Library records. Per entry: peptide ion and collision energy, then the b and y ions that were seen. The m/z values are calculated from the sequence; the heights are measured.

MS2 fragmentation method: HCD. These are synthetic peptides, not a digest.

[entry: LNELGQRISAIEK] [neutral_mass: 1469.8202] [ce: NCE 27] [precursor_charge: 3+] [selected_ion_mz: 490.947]
M/Z | intensity | assignment
---: | ---: | ---:
147.113 | 4.8 | y1
228.134 | 14.2 | b2
276.155 | 4.5 | y2
357.177 | 6.3 | b3
389.239 | 1.5 | y3
406.225 | 0.4 | b7++
408.751 | 1.7 | y7++
460.277 | 1.4 | y4
470.261 | 1.3 | b4
472.780 | 2.9 | y8++
501.291 | 54.6 | y9++
506.283 | 0.6 | b9++
547.309 | 3.6 | y5
557.833 | 32.7 | y10++
622.354 | 74.2 | y11++
660.393 | 0.5 | y6
679.375 | 100.0 | y12++
1001.574 | 1.3 | y9
1082.595 | 2.7 | b10
1114.658 | 0.6 | y10
END

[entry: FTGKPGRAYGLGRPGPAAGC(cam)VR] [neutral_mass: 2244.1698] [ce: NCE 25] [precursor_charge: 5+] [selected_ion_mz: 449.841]
M/Z | intensity | assignment
---: | ---: | ---:
175.119 | 5.3 | y1
217.613 | 6.0 | y3++
246.123 | 8.0 | y4++
249.123 | 4.6 | b2
274.187 | 16.5 | y2
281.642 | 5.3 | y5++
365.687 | 0.7 | y7++
372.711 | 0.3 | b7++
408.230 | 0.4 | b8++
423.228 | 0.5 | y13+++
434.218 | 19.5 | y3
442.724 | 0.6 | y9++
454.586 | 1.0 | b13+++
486.937 | 0.4 | b14+++
489.761 | 0.5 | b9++
491.239 | 56.2 | y4
505.944 | 100.0 | b15+++
518.272 | 3.9 | b10++
520.775 | 3.6 | y10++
538.295 | 1.8 | b16+++
549.285 | 7.9 | y11++
561.974 | 91.1 | b17+++
572.302 | 2.5 | y17+++
574.814 | 0.6 | b11++
585.653 | 14.9 | b18+++
604.653 | 61.2 | y18+++
604.660 | 61.2 | b19+++
605.827 | 0.7 | y12++
633.314 | 4.7 | y6
634.338 | 3.4 | y13++
647.351 | 1.3 | y19+++
658.004 | 0.9 | b20+++
666.359 | 1.0 | y20+++
751.388 | 0.4 | y15++
842.458 | 0.5 | b17++
END

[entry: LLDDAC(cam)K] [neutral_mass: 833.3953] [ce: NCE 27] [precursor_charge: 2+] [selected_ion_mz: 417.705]
M/Z | intensity | assignment
---: | ---: | ---:
147.113 | 9.0 | y1
227.175 | 13.5 | b2
307.143 | 10.5 | y2
361.163 | 1.8 | y6++
378.181 | 10.2 | y3
493.208 | 11.0 | y4
608.234 | 100.0 | y5
721.319 | 42.3 | y6
END

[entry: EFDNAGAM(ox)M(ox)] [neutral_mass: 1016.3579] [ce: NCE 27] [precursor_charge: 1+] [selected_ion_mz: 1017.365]
M/Z | intensity | assignment
---: | ---: | ---:
166.053 | 6.9 | y1
277.118 | 1.3 | b2
313.089 | 100.0 | y2
384.126 | 24.3 | y3
392.145 | 1.8 | b3
441.147 | 47.8 | y4
506.188 | 2.3 | b4
512.184 | 29.8 | y5
577.225 | 7.9 | b5
626.227 | 10.1 | y6
634.247 | 4.0 | b6
741.254 | 4.7 | y7
END

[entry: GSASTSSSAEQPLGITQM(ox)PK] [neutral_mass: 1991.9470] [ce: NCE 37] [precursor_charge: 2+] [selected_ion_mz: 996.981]
M/Z | intensity | assignment
---: | ---: | ---:
145.061 | 14.9 | b2
147.113 | 13.1 | y1
216.098 | 11.0 | b3
244.166 | 48.0 | y2
303.130 | 18.3 | b4
391.201 | 32.4 | y3
404.178 | 11.8 | b5
519.260 | 19.9 | y4
620.307 | 73.1 | y5
733.391 | 7.1 | y6
790.413 | 44.1 | y7
903.497 | 7.6 | y8
1000.550 | 100.0 | y9
1128.608 | 9.8 | y10
1257.651 | 8.6 | y11
END

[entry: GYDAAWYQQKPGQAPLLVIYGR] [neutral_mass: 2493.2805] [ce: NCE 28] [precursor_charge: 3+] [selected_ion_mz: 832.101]
M/Z | intensity | assignment
---: | ---: | ---:
175.119 | 2.8 | y1
221.092 | 16.8 | b2
232.140 | 4.2 | y2
336.119 | 51.4 | b3
395.204 | 10.7 | y3
407.156 | 23.8 | b4
465.792 | 12.3 | y8++
478.193 | 28.1 | b5
501.311 | 1.3 | y9++
508.288 | 18.9 | y4
606.278 | 6.5 | b10++
607.356 | 18.0 | y5
642.377 | 11.9 | y12++
664.273 | 16.1 | b6
706.425 | 36.1 | y13++
720.440 | 16.2 | y6
747.344 | 1.3 | b13++
770.454 | 9.1 | y14++
827.336 | 5.2 | b7
833.524 | 5.3 | y7
834.483 | 22.2 | y15++
916.015 | 76.4 | y16++
930.577 | 62.4 | y8
955.394 | 2.0 | b8
1001.614 | 19.8 | y9
1009.055 | 72.6 | y17++
1044.573 | 35.4 | y18++
1080.092 | 12.6 | y19++
1083.453 | 2.7 | b9
1137.605 | 15.3 | y20++
1186.694 | 6.9 | y11
1283.747 | 100.0 | y12
1411.842 | 8.0 | y13
1539.901 | 2.2 | y14
1564.718 | 3.3 | b14
END

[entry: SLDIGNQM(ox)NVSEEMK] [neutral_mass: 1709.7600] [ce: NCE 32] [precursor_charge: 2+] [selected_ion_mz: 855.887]
M/Z | intensity | assignment
---: | ---: | ---:
147.113 | 19.5 | y1
201.123 | 77.6 | b2
278.153 | 19.4 | y2
316.150 | 100.0 | b3
407.196 | 10.2 | y3
429.234 | 2.9 | b4
536.238 | 4.4 | y4
623.271 | 38.7 | y5
722.339 | 12.8 | y6
728.357 | 2.8 | b7
836.382 | 14.8 | y7
983.417 | 9.7 | y8
1282.540 | 10.4 | y11
END

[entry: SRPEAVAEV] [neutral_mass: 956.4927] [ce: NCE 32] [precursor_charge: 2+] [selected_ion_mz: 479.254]
M/Z | intensity | assignment
---: | ---: | ---:
118.086 | 45.7 | y1
244.140 | 10.0 | b2
247.129 | 6.3 | y2
271.140 | 3.8 | b5++
318.166 | 2.9 | y3
320.674 | 5.6 | b6++
356.193 | 7.6 | b7++
420.714 | 1.6 | b8++
470.236 | 14.0 | b4
541.273 | 62.5 | b5
640.341 | 95.4 | b6
711.378 | 100.0 | b7
840.421 | 62.8 | b8
END

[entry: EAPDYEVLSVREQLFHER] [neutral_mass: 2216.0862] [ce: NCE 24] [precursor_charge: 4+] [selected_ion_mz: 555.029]
M/Z | intensity | assignment
---: | ---: | ---:
175.119 | 1.2 | y1
201.087 | 6.9 | b2
294.648 | 0.6 | y4++
405.219 | 0.6 | y9+++
415.219 | 0.4 | y6++
434.230 | 4.6 | y10+++
441.220 | 2.3 | y3
471.925 | 7.4 | y11+++
547.962 | 17.7 | y13+++
557.791 | 1.4 | y8++
588.289 | 2.0 | y4
602.316 | 17.8 | y14+++
607.325 | 3.1 | y9++
640.659 | 21.2 | y15+++
650.841 | 18.5 | y10++
673.009 | 100.0 | y16+++
696.688 | 1.9 | y17+++
701.373 | 1.4 | y5
705.273 | 1.1 | b6
707.383 | 16.0 | y11++
756.918 | 6.7 | y12++
804.341 | 0.6 | b7
821.439 | 5.3 | y13++
902.971 | 3.2 | y14++
960.484 | 1.6 | y15++
END